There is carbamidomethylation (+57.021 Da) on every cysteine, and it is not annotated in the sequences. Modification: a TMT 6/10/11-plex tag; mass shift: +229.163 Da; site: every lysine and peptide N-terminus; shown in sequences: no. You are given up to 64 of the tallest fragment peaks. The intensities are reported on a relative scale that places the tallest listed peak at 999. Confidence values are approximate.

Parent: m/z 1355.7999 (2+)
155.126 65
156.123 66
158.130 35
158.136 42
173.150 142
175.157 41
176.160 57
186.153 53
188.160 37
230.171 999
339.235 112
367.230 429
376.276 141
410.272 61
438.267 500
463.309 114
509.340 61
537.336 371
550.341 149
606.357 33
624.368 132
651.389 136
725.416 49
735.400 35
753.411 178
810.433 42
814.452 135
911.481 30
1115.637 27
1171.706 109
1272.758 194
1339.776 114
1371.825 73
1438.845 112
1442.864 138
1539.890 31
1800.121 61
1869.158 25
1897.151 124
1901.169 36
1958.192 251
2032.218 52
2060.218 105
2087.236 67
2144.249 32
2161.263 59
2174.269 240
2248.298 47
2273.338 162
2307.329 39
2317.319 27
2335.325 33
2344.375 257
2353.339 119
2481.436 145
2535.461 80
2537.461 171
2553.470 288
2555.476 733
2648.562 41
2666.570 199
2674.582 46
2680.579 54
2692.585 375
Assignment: HAVSEGTKAVTKYTSSK 99%
Monoisotopic mass: 2709.5837 Da
Share of listed intensity explained: 69%
Bond coverage: 16 of 16
Observed mass: 2709.585 Da
Order not shown by the fragments: none
Peak identities: {"230.171": "whole tag", "339.235": "a1", "367.230": "b1", "376.276": "y1", "410.272": "a2", "438.267": "b2", "463.309": "y2", "509.340": "a3", "537.336": "b3", "550.341": "y3", "606.357": "b4-H2O", "624.368": "b4", "651.389": "y4", "725.416": "a5", "735.400": "b5-H2O", "753.411": "b5", "810.433": "b6", "814.452": "y5", "911.481": "b7", "1115.637": "b15-H2O^2", "1171.706": "y6", "1272.758": "y7", "1339.776": "b9", "1371.825": "y8", "1438.845": "b10", "1442.864": "y9", "1539.890": "b11", "1800.121": "y10", "1869.158": "a12", "1897.151": "b12", "1901.169": "y11", "1958.192": "y12", "2032.218": "a13", "2060.218": "b13", "2087.236": "y13", "2144.249": "b14-NH3", "2161.263": "b14", "2174.269": "y14", "2248.298": "b15", "2273.338": "y15", "2307.329": "a16", "2317.319": "b16-H2O", "2335.325": "b16", "2344.375": "y16"}

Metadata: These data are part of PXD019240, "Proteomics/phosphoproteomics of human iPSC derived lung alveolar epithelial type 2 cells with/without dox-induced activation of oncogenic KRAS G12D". Derived from Homo sapiens. Sample conditions: strain: iPSC line with NKX2-1 GFP and SFTPC tdTomato reporters; material: iPSC-derived alveolar epithelial type 2 cells; genotype: doxycycline-inducible KRAS G12D in AAVS1; extract: whole proteome; tmt mix: doxycycline vs vehicle. Proteolysis was carried out with trypsin. Source instrument: Q Exactive HF-X. Peaks come from MaxQuant's processed lists, in which most multiply charged fragments are given as 1+.